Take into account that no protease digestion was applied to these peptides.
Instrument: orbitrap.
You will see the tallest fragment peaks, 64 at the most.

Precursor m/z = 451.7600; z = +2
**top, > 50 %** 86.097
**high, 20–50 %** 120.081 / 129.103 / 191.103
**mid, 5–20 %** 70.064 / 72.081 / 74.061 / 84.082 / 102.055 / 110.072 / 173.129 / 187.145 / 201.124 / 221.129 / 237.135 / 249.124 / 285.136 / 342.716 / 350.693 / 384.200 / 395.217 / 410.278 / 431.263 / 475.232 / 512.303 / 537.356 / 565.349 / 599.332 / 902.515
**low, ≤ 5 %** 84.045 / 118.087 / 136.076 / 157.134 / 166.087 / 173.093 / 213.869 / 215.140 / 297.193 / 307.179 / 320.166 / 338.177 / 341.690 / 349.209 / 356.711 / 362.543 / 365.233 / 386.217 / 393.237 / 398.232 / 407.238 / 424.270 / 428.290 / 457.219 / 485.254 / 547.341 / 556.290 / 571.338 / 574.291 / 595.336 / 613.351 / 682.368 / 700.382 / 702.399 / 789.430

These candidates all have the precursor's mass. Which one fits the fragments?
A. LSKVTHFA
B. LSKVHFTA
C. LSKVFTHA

(B)
Number of matched b and y ions: 8 for A, 12 for B and 8 for C.

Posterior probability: 0.99
Explained peaks: y_2+ 191.103; y_3+ 338.177; y_4+ 475.232; y_5+ 574.291; y_6+ 702.399; y_7+ 789.430; y_7++ 395.217; b_2+ 201.124; b_4+ 428.290; b_5+ 565.349; b_6++ 356.711; b_7++ 407.238; y_2-H2O+ 173.093; y_3-H2O+ 320.166; y_4-H2O+ 457.219; y_5-H2O+ 556.290; y_7-H2O++ 386.217; b_4-H2O+ 410.278; b_5-H2O+ 547.341; b_7-H2O++ 398.232; a_2+ 173.129; a_5+ 537.356; precursor+ 902.515; int. FT-CO 221.129; int. VH 237.135; int. FT 249.124; int. HF 285.136; int. KVH 365.233; int. VHFT 485.254; int. KVHF 512.303; V immonium 72.081; T immonium 74.061; K-NH3 immonium 84.082; L/I immonium 86.097; H immonium 110.072; F immonium 120.081